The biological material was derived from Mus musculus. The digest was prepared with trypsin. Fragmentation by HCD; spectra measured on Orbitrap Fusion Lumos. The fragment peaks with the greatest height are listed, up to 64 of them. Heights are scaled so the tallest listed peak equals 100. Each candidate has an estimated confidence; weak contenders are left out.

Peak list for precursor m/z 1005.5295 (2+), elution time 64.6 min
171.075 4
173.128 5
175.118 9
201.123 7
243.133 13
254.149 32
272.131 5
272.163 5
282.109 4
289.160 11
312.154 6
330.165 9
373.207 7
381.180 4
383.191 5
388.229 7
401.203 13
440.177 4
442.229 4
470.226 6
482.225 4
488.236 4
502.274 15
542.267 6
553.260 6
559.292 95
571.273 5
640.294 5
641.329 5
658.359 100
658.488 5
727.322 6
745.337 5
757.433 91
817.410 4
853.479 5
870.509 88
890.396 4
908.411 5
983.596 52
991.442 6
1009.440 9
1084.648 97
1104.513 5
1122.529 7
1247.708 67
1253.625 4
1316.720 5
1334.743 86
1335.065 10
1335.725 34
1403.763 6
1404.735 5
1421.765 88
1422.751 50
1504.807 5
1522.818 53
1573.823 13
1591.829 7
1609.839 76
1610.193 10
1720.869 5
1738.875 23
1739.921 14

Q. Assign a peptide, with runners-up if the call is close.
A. ASIESTSSYTLLVVGNVNR
Conf.: almost certain
Close rivals: none in contention

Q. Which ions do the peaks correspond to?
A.
| m/z | ion |
|---|---|
| 175.118 | y1 |
| 289.160 | y2 |
| 388.229 | y3 |
| 502.274 | y4 |
| 559.292 | y5 |
| 658.359 | y6 |
| 757.433 | y7 |
| 870.509 | y8 |
| 983.596 | y9 |
| 1084.648 | y10 |
| 1247.708 | y11 |
| 1334.743 | y12 |
| 1421.765 | y13 |
| 1522.818 | y14 |
| 1609.839 | y15 |
| 1738.875 | y16 |
| 272.163 | b3 |
| 401.203 | b4 |
| 488.236 | b5 |
| 1253.625 | b12 |
| 272.131 | y2-NH3 |
| 542.267 | y5-NH3 |
| 641.329 | y6-NH3 |
| 853.479 | y8-NH3 |
| 1316.720 | y12-H2O |
| 1403.763 | y13-H2O |
| 1404.735 | y13-NH3 |
| 1504.807 | y14-H2O |
| 1591.829 | y15-H2O |
| 1720.869 | y16-H2O |
| 254.149 | b3-H2O |
| 383.191 | b4-H2O |
| 470.226 | b5-H2O |
| 571.273 | b6-H2O |
| 745.337 | b8-H2O |
| 908.411 | b9-H2O |
| 1009.440 | b10-H2O |
| 1122.529 | b11-H2O |
| 373.207 | a4 |
| 173.128 | SI-CO internal |
| 201.123 | SI internal |
| 243.133 | IE internal |
| 312.154 | SIE-H2O internal |
| 330.165 | SIE internal |

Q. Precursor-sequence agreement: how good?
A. +0.8 ppm, based on a calculated m/z of 1005.5287.

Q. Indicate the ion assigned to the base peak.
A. The identity of the m/z 658.359 peak is y6: the last 6 residues (VGNVNR), charge 1+.